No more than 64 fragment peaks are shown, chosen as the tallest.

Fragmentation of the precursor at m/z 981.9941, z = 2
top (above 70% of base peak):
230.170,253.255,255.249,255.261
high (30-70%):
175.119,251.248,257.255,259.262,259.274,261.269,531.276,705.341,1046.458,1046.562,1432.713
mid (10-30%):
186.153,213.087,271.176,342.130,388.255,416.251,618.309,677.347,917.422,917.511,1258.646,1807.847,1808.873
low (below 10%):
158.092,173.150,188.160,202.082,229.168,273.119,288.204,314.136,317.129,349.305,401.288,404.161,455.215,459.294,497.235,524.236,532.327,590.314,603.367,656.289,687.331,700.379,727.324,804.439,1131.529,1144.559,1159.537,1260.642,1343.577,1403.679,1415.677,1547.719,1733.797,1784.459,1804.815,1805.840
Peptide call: [TMT6plex]-WDSSPDELSNAMIIR
Confidence in the match: 99%
Close rivals: n/a
PTMs: a TMT 6/10/11-plex tag on the N-terminus | Calculated mass: 1961.9720 Da | Intensity explained: 53% | Bond coverage: 12 of 14
Fragment annotation: 158.092 y1-17; 175.119 y1; 230.170 intact tag; 271.176 y2-17; 273.119 int. SNA; 288.204 y2; 317.129 int. NAM; 342.130 int. PDE; 388.255 a1; 401.288 y3; 404.161 int. SNAM; 416.251 b1; 455.215 int. PDEL; 531.276 b2; 532.327 y4; 590.314 a3; 603.367 y5; 618.309 b3; 656.289 int. PDELSN; 677.347 a4; 687.331 b4-18; 700.379 y6-17; 705.341 b4; 804.439 y7; 917.422 b6; 917.511 y8; 1046.458 b7; 1046.562 y9; 1144.559 y10-17; 1159.537 b8; 1258.646 y11; 1343.577 b10-17; 1415.677 y13-17; 1432.713 y13; 1547.719 y14

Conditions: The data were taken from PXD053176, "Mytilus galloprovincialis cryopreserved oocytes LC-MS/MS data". Source species: Mytilus galloprovincialis. Protease: trypsin. Acquisition instrument: LTQ Orbitrap Elite.